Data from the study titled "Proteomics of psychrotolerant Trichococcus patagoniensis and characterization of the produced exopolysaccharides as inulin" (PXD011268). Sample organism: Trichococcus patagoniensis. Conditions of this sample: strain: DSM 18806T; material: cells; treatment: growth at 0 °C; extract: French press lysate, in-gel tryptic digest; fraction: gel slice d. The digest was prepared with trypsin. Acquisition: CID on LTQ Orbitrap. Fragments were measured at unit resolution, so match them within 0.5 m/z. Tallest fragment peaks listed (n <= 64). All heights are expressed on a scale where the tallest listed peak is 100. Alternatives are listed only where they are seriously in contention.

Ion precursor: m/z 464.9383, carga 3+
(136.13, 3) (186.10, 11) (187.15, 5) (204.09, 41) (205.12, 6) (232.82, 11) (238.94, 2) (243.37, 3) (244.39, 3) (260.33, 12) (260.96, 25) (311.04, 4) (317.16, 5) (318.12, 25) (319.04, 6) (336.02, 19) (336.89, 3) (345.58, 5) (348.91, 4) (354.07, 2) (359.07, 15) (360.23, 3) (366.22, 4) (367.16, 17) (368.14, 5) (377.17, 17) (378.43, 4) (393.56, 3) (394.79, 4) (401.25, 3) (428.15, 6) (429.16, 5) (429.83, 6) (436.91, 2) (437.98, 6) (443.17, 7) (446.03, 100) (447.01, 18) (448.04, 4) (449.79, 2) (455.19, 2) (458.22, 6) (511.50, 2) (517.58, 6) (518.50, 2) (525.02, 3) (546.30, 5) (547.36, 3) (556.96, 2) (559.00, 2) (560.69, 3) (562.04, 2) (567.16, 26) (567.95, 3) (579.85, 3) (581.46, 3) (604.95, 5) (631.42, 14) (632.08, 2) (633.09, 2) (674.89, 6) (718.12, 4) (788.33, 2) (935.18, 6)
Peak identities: 204.09 = y2 +GK, 546.30 = y5 +DVK, 788.33 = y7 +LE, 394.79 = y7^2+, 567.16 = y10^2+ +VVF, 631.42 = y11^2+ +K, 359.07 = b3 +MKV, 458.22 = b4 +V, 186.10 = y2-H2O, 360.23 = b3 isotope
Proposed peptide: MKVVFLEDVKGK, probability 99%
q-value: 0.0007; Precursor neutral mass: 1391.793 Da; Order not fixed by the main ion series: L6-E7, D8-K10, G11-K12